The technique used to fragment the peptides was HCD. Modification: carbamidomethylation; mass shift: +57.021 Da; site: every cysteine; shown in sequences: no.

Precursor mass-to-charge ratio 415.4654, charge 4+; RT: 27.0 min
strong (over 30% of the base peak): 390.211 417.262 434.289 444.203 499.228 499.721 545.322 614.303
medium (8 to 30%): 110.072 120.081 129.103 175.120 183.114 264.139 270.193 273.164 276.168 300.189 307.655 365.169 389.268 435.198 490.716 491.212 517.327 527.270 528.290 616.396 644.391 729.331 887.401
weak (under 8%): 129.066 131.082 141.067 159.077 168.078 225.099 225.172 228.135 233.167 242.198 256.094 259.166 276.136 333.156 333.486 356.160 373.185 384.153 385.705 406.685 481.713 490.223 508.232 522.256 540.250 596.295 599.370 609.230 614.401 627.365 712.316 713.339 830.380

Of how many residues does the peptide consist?
It has 14 residues.

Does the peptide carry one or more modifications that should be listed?
No modifications to list.

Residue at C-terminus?
R, that is, arginine.

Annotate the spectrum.
- 110.07: imm(H)
- 120.08: imm(F)
- 131.08: internal-GT-CO
- 141.07: internal-GT-H2O
- 159.08: internal-GT
- 175.12: y1
- 225.10: internal-SH
- 228.14: internal-QV
- 242.20: a2
- 264.14: y4^2
- 270.19: b2
- 273.16: b4^2
- 276.14: internal-FQ
- 276.17: y2
- 307.66: y5^2
- 356.16: y6-H2O^2
- 365.17: y6^2
- 373.19: y3-NH3
- 389.27: a3
- 390.21: y3
- 406.69: y7-H2O^2
- 417.26: b3
- 435.20: y8-H2O^2
- 444.20: y8^2
- 499.23: y9-H2O^2
- 499.72: y9-NH3^2
- 508.23: y9^2
- 517.33: a4
- 527.27: y4
- 528.29: b4-NH3
- 545.32: b4
- 596.30: y5-H2O
- 614.30: y5
- 616.40: a5
- 627.37: b5-NH3
- 644.39: b5
- 729.33: y6
- 830.38: y7
- 887.40: y8

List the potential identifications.
RLFQVQGTDSHNTR 0.99

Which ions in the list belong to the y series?
y1, y2, y3, y4, y5, y6, y7, y8 and y9.

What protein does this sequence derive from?
Villin-like protein (VILL, O15195), residues 509 to 522.